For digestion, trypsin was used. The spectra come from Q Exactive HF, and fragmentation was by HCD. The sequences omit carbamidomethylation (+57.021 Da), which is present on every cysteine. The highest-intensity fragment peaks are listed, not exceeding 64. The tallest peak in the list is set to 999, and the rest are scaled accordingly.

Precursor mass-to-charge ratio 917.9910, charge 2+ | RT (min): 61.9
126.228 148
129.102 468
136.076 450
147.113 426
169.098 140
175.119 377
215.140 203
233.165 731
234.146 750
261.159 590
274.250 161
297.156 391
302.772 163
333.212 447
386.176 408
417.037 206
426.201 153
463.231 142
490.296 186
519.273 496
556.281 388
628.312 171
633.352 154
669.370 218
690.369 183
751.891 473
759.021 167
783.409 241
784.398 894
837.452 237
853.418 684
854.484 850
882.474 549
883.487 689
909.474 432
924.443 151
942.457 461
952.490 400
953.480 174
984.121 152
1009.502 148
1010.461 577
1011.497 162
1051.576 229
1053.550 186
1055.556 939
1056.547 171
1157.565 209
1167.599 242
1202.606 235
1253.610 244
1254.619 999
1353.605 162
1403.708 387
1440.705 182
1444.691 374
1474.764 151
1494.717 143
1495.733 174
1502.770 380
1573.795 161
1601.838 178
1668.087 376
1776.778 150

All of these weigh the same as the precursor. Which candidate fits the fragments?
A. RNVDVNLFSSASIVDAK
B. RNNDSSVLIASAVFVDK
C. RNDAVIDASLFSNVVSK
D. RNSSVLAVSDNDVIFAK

RNDAVIDASLFSNVVSK, listed as C.

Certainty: confident
Peaks accounted for: 129.102 is y1-H2O | 147.113 is y1 | 234.146 is y2 | 333.212 is y3 | 386.176 is b3 | 463.231 is b9-NH3²⁺ | 519.273 is b10-H2O²⁺ | 556.281 is b5 | 633.352 is y6 | 669.370 is b6 | 751.891 is b14²⁺ | 784.398 is b7 | 909.474 is precursor-NH3²⁺ | 924.443 is b9-H2O | 942.457 is b9 | 1051.576 is y10 | 1055.556 is b10 | 1202.606 is b11 | 1403.708 is b13 | 1474.764 is a14 | 1502.770 is b14 | 1601.838 is b15